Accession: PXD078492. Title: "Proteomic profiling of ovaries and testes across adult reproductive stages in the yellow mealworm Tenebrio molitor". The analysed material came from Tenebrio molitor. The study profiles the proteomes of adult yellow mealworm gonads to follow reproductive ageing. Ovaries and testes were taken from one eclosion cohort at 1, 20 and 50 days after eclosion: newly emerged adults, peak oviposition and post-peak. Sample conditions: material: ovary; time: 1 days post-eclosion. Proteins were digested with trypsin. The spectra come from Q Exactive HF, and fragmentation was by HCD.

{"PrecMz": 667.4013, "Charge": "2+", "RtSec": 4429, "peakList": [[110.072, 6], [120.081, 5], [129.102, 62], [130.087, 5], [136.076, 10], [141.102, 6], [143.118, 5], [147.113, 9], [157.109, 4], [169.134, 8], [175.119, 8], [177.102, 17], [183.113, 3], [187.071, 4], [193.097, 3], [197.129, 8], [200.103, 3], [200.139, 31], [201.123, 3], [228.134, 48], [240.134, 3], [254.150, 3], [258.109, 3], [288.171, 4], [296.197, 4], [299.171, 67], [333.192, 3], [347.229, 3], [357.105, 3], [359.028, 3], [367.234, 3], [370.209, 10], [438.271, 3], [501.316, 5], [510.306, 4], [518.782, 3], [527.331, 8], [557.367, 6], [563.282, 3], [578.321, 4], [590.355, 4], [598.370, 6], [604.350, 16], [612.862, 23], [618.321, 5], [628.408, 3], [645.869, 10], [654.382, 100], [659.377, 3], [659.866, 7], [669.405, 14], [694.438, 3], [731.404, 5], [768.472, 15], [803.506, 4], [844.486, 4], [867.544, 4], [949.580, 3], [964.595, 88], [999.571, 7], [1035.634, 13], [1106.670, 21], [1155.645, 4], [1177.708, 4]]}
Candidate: [Carbamidomethyl]-VAAAPVVAAPALAR
Estimated probability: 85%
Mods: carbamidomethylation on the N-terminus
Molecular formula: C60H104N18O16
Calculated mass: 1332.7878 Da
Precursor error: +0.2 ppm
Matched intensity: 58%
Protein match: Uncharacterized protein (GEV33_006682, A0A8J6HK45)
Organism: Tenebrio molitor
Precursor neutral mass: 1332.788 Da
Order not fixed by the main ion series: P10-A13
Fragment assignments: 964.595 = y10+; 299.171 = b3+; 129.102 = a1+; 228.134 = b2+; 200.139 = a2+; 1106.670 = y12+; 768.472 = y8+; 669.405 = y7+; 1035.634 = y11+; 370.209 = b4+; 527.331 = y5+; 197.129 = PV internal; 175.119 = y1+; 169.134 = PV-CO internal; 598.370 = y6+; 296.197 = PVV internal; 867.544 = y9+; 1177.708 = y13+; 510.306 = y5-NH3+; 157.109 = y1-H2O+; 367.234 = APVV internal; 240.134 = AAP internal; 438.271 = PVVAA internal